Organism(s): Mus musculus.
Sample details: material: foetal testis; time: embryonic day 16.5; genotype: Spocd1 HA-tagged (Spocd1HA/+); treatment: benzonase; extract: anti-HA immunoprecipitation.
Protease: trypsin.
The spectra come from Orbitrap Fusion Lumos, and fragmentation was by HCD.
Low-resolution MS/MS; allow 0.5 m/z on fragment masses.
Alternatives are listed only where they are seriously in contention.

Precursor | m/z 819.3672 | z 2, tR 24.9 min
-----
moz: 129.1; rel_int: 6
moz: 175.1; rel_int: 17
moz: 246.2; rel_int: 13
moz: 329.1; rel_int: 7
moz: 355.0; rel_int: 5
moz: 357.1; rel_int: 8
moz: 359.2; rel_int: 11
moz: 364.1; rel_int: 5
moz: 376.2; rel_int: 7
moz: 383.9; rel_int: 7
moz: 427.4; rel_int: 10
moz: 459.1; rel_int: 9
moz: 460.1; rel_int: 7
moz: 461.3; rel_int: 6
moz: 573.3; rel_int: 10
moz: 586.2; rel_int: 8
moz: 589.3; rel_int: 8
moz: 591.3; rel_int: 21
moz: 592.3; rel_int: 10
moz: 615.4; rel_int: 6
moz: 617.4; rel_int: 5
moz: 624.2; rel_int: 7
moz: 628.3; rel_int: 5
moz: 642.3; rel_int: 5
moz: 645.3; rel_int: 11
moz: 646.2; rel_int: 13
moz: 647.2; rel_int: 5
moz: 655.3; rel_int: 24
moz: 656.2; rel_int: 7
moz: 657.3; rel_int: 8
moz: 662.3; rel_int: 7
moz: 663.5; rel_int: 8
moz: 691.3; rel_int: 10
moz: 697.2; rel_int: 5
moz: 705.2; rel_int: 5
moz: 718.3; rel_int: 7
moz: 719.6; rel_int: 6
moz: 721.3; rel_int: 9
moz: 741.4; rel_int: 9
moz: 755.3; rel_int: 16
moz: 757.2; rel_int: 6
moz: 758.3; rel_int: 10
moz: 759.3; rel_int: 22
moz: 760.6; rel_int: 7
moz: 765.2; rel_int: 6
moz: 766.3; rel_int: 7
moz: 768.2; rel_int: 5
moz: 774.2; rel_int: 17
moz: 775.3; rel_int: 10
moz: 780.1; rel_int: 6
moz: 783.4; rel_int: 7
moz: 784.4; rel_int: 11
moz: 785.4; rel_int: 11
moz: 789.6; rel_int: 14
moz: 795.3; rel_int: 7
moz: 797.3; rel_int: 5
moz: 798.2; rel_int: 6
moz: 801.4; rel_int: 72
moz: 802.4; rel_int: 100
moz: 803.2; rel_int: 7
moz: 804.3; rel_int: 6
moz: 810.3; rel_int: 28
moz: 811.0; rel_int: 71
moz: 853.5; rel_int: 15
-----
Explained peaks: precursor-H2O++ at 810.3; y13++ at 655.3; y1+ at 175.1; y15++ at 755.3; y7+ at 646.2; y8-NH3+ at 758.3; y6+ at 589.3; b3+ at 329.1; y8-H2O+ at 757.2; y7+ iso1 at 647.2; y7-H2O+ at 628.3
Top candidate: KAEGC[Carbamidomethyl]STEEGSGGRGR
Confidence: fairly confident
Alternative assignments: none in contention
PTMs: carbamidomethylation on C5
Mass error: -1.5 ppm
Cleavages seen: 5 of 15
Order taken from the database: A2-E3, G4-E9, S11-G15